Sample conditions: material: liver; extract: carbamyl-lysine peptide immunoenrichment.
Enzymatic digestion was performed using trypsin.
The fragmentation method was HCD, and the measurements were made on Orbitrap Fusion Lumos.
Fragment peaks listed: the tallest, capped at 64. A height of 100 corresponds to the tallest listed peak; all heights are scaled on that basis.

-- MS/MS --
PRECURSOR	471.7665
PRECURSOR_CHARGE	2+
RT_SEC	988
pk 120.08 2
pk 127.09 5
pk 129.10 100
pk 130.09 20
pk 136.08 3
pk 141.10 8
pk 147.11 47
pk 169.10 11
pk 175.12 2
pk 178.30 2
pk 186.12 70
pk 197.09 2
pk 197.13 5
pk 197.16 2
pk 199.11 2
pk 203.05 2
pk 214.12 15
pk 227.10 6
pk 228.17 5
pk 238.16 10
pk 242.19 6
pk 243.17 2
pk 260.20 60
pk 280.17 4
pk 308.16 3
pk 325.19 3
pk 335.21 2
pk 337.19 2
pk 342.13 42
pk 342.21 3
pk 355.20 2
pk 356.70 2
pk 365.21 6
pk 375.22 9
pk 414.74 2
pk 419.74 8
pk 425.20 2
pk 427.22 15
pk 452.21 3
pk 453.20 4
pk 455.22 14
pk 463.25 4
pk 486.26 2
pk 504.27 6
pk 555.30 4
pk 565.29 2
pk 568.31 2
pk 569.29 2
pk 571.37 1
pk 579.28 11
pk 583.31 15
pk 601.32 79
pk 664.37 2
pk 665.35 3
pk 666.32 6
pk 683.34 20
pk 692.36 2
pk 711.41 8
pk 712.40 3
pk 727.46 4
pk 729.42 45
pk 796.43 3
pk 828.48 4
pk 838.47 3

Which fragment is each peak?
147.11 -> y1, 260.20 -> y2, 375.22 -> y3, 504.27 -> y4, 601.32 -> y5, 729.42 -> y6, 365.21 -> y6++, 828.48 -> y7, 414.74 -> y7++, 214.12 -> b2, 342.21 -> b3, 568.31 -> b5, 683.34 -> b6, 796.43 -> b7, 129.10 -> y1-H2O, 130.09 -> y1-NH3, 242.19 -> y2-H2O, 243.17 -> y2-NH3, 486.26 -> y4-H2O, 583.31 -> y5-H2O, 711.41 -> y6-H2O, 712.40 -> y6-NH3, 356.70 -> y6-NH3++, 197.09 -> b2-NH3, 325.19 -> b3-NH3, 186.12 -> a2, 463.25 -> parent-NH3++, 199.11 -> int. PE-CO, 227.10 -> int. PE, 228.17 -> int. VK, 337.19 -> int. KPE-H2O, 342.13 -> int. PED, 355.20 -> int. KPE, 455.22 -> int. PEDI

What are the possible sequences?
NVKPEDIK
Reliability: 99%

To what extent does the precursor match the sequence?
From the calculated m/z, 471.7664, an error of +0.3 ppm follows.

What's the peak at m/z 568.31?
mz=568.31; ion=b5; description=the first 5 residues (NVKPE), charge 1+

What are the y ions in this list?
y1, y2, y3, y4, y5, y6 and y7.